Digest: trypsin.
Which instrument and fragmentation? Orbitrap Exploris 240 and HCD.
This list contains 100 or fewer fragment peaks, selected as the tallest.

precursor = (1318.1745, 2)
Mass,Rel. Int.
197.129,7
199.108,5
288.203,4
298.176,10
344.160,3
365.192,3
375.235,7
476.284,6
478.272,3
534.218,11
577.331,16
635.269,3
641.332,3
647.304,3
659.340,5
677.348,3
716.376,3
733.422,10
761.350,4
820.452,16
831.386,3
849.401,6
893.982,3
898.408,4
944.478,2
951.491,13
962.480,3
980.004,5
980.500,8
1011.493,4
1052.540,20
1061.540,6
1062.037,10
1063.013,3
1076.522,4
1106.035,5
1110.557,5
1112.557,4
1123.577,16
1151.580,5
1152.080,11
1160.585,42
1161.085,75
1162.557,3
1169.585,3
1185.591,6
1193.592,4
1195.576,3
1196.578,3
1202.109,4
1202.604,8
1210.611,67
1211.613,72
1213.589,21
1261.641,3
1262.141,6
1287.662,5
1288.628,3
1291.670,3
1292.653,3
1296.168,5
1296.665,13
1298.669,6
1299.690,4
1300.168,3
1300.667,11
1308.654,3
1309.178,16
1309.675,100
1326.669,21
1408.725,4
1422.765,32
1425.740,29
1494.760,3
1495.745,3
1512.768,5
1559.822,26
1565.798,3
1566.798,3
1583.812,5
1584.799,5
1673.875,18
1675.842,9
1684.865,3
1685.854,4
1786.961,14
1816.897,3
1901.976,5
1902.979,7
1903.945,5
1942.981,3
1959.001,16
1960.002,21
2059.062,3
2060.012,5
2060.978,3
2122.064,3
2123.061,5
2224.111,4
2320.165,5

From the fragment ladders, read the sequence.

Precursor m/z 1318.1745, charge 2+, neutral mass 2634.334 Da.

The y-ion series, read from the C-terminus, with a start of 19.018 (water plus a proton):
y2 288.203: +269.185 = a gap, perhaps L/I + R
y3 375.235: +87.032 = S
y4 476.284: +101.049 = T
y5 577.331: +101.047 = T
y 733.422: +156.091 = a gap, perhaps R, or G + V
y 820.452: +87.030 = S
y 951.491: +131.039 = M
y 1052.540: +101.049 = T
y 1123.577: +71.037 = A
y 1210.611: +87.034 = S
y 1309.675: +99.064 = V
y 1422.765: +113.090 = L/I
y 1559.822: +137.057 = H
y 1673.875: +114.053 = N
y 1786.961: +113.086 = L/I
y 1901.976: +115.015 = D
y 1959.001: +57.025 = G
y 2122.064: +163.063 = Y
y 2320.165: +198.101 = a gap, perhaps P + T
From the end of the y ladder to the whole peptide (MH+): 315.18 = a gap (residues unknown)

b series | from N-terminus | start H+ (1.007):
b 677.348: +676.341 = a gap (residues unknown)
b 849.401: +172.053 = a gap, perhaps D + G
b 962.480: +113.079 = L/I
b 1076.522: +114.042 = N
b 1213.589: +137.067 = H
b 1326.669: +113.080 = L/I
b 1425.740: +99.071 = V
b 1512.768: +87.028 = S
b 1583.812: +71.044 = A
b 1684.865: +101.053 = T

Putting the steps together: <315.18><198.101>YGDLNHLVSATMS<156.091>TTS<269.185>. This is not a full sequence. Mass does not tell L from I, so L stands for either.

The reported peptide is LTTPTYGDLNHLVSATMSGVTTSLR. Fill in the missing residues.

315.18 Da is LTT, whose residues add up to 315.179.
198.101 Da is PT, whose residues add up to 198.100.
156.091 Da is GV, whose residues add up to 156.090.
269.185 Da is LR, whose residues add up to 269.185.
Peptide mass: 2634.332 Da (calculated).

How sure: almost certain, 99%
Fragment assignments:
1309.675: y13
1161.085: y22^2 isotope
1211.613: y12 isotope
1210.611: y12
1160.585: y22^2
1422.765: y14
1425.740: b13
1559.822: y15
1960.002: y19 isotope
1326.669: b12
1213.589: b11
1052.540: y10
1673.875: y16
577.331: y5
820.452: y8
1123.577: y11
1959.001: y19
1309.178: p-18^2
1786.961: y17
951.491: y9
534.218: int PTYGD
1152.080: y22-17^2
733.422: y7
298.176: b3-18
1062.037: y20^2 isotope
1202.604: y23-17^2
980.500: y19^2 isotope
375.235: y3
1902.979: y18 isotope
197.129: b2-18
849.401: b8
1298.669: a12
1262.141: y24^2 isotope
1185.591: a11
1061.540: y20^2
476.284: y4
980.004: y19^2
1583.812: b15
2123.061: y20 isotope
1512.768: b14
1901.976: y18
1151.580: y22-18^2
199.108: int TP
659.340: b6-18
2320.165: y22
1685.854: b16 isotope
288.203: y2
1408.725: b13-17
1202.109: y23-18^2
1193.592: y12-17
1076.522: b10
2122.064: y20
1291.670: y13-18
1566.798: b15-17
1495.745: b14-17
962.480: b9
1196.578: b11-18 isotope
1195.576: b11-18
1684.865: b16
1261.641: y24^2
1565.798: b15-18
1292.653: y13-17
831.386: b8-18
1308.654: b12-18
365.192: int LNH
677.348: b6
1494.760: b14-18
647.304: int PTYGDL
893.982: y17^2
944.478: b9-18